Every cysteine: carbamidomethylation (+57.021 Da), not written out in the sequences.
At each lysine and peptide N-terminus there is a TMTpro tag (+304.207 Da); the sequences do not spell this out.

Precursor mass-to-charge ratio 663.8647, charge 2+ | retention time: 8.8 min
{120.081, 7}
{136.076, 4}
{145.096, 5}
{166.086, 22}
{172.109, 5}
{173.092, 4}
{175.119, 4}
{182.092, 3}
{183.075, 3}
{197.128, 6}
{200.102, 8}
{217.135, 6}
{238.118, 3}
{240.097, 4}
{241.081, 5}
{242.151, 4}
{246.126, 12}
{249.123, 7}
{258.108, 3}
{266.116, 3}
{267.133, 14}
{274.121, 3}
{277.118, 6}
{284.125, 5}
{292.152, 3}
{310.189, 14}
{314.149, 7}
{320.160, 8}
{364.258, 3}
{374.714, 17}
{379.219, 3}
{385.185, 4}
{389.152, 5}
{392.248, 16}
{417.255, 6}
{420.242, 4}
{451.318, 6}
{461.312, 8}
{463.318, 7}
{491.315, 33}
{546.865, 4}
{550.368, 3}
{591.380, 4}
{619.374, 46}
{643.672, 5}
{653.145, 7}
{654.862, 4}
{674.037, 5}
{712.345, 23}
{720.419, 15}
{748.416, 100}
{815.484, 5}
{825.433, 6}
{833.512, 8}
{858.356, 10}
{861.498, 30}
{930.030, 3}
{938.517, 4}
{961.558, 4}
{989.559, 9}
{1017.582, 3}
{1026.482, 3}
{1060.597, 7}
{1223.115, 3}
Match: SVQEIQATF
How sure: 0.99
Error: -0.2 ppm; Intensity explained: 61%; Cleavages seen: 8 of 8; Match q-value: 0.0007; Neutral mass: 1325.715 Da; Order not fixed by the main ion series: none
Labelled peaks: 120.081 immonium F | 145.096 int AT-CO | 166.086 y1 | 172.109 int QA-CO | 173.092 int AT | 200.102 int QA | 240.097 int QE-H2O | 242.151 int IQ | 249.123 y2-H2O | 258.108 int QE | 267.133 y2 | 320.160 y3-H2O | 392.248 b1 | 463.318 a2 | 491.315 b2 | 591.380 a3 | 619.374 b3 | 654.862 parent-H2O²⁺ | 720.419 a4 | 748.416 b4 | 861.498 b5 | 961.558 a6 | 989.559 b6 | 1060.597 b7

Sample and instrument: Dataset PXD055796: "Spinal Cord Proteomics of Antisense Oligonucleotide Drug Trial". Species sampled: Homo sapiens. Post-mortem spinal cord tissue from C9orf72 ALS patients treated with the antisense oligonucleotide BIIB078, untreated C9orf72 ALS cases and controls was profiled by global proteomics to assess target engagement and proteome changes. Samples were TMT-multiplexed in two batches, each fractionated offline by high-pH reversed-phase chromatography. Sample conditions: run type: fraction series; material: spinal cord tissue; extract: high-pH reversed-phase peptide fraction; fraction: 62. The protease here was trypsin. Fragmentation was carried out by HCD, with Orbitrap Astral as the instrument.